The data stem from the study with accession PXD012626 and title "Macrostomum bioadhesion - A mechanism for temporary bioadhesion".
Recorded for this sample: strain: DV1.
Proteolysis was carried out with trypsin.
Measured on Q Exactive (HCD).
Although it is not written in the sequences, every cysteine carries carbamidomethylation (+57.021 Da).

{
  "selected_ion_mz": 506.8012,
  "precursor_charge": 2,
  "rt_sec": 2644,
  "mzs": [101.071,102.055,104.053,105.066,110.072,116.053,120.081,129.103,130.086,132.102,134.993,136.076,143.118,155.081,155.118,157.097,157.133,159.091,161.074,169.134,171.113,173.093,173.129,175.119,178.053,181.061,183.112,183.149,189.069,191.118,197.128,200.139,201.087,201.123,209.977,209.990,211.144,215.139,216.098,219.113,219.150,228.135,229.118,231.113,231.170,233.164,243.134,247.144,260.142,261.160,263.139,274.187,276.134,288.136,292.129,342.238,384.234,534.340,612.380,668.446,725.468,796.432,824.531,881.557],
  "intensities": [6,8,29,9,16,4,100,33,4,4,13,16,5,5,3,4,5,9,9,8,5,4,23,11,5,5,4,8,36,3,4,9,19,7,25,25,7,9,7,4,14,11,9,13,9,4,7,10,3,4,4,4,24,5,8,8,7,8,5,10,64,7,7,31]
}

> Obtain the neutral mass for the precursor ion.
(m/z − 1.00728) × 2 = 1011.588 Da.

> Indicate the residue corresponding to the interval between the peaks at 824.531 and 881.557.
The separation is 57.026, consistent with glycine (G) at residue mass 57.021.

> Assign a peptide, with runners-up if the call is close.
MGVGGIRPLL
Confidence: 99%

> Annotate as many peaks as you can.
132.102 = y1 +L; 342.238 = y3 +PL; 668.446 = y6 +GIR; 725.468 = y7 +G; 824.531 = y8 +V; 881.557 = y9 +G; 189.069 = b2 +MG; 288.136 = b3 +V; 161.074 = a2; 260.142 = a3; 228.135 = internal GGI; 384.234 = internal GGIR; 104.053 = Imm-M

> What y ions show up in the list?
y1, y3, y6, y7, y8 and y9.

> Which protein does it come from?
Uncharacterized protein (BOX15_Mlig022520g1, A0A267E942), residues 147 to 156; the same sequence is also encoded elsewhere (other genes: 2).

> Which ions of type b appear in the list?
b2 and b3.

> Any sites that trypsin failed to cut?
Count: 0.